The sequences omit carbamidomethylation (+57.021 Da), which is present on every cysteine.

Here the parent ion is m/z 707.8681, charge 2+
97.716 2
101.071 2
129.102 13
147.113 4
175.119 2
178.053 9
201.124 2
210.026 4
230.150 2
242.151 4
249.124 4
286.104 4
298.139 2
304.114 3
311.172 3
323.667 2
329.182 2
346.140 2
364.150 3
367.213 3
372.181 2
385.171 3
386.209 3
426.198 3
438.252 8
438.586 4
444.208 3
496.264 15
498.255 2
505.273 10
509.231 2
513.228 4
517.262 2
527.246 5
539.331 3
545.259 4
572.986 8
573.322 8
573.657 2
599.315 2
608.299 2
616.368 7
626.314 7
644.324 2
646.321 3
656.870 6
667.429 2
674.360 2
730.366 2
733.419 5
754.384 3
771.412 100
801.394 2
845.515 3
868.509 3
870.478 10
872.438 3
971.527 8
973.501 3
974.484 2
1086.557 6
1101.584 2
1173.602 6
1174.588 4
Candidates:
* AGLSDTVPGQTVNR, very high
Mods: none
Calculated mass: 1413.7212 Da
Bond coverage: 7 of 13
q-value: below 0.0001
Observed mass: 1413.722 Da
Marked peaks:
ion	m/z
y_7	771.41
y_8	870.48
y_9	971.53
b_7-H2O	626.31
y_10	1086.56
y_11	1173.60
b_6-H2O	527.25
b_3	242.15
SDT-H2O internal	286.10
b_6	545.26
SDT internal	304.11
b_5-H2O	426.20
y_7-NH3	754.38
b_4-H2O	311.17
b_5	444.21
y_7^2	386.21
y_1	175.12
y_6	674.36
LS internal	201.12
a_2	101.07
b_4	329.18
a_6	517.26
b_7	644.32

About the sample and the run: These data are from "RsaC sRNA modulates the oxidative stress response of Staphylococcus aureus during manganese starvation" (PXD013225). Material from Staphylococcus aureus was analysed. Recorded for this sample: material: cytoplasmic proteins; method: label-free nanoLC-MS/MS. Digestion of the proteins employed trypsin.